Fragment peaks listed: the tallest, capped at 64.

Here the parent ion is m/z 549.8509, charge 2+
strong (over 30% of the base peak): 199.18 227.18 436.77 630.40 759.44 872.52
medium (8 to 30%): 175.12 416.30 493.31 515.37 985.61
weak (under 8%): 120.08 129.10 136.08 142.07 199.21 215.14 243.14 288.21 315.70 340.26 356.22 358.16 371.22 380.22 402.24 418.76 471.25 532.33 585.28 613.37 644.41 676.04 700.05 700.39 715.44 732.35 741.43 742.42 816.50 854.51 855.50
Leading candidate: LLLEDVKIR
Certainty: 0.99
Precursor mass error: +5.8 ppm | Backbone bonds with an ion: 8 of 8 | Termini: one end was not made by the enzyme | Residues the ladder does not order: none
Fragment ions: 175.12 y1+, 199.18 a2+, 215.14 internal LE-CO, 227.18 b2+, 243.14 internal LE, 288.21 y2+, 315.70 y5++, 340.26 b3+, 356.22 internal LLE, 358.16 internal LED, 371.22 y6-H2O++, 380.22 y6++, 416.30 y3+, 436.77 y7++, 493.31 y8++, 515.37 y4+, 613.37 y5-NH3+, 630.40 y5+, 741.43 y6-H2O+, 742.42 y6-NH3+, 759.44 y6+, 854.51 y7-H2O+, 855.50 y7-NH3+, 872.52 y7+, 985.61 y8+

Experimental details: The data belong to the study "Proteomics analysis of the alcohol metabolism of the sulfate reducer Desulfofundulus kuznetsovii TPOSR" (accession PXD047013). organism=Desulfofundulus sp. TPOSR. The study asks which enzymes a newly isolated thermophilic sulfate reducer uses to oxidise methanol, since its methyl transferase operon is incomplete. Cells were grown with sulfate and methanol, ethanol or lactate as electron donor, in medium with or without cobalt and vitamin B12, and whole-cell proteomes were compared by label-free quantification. Digested with trypsin. The spectra come from Orbitrap Exploris 480, and fragmentation was by HCD.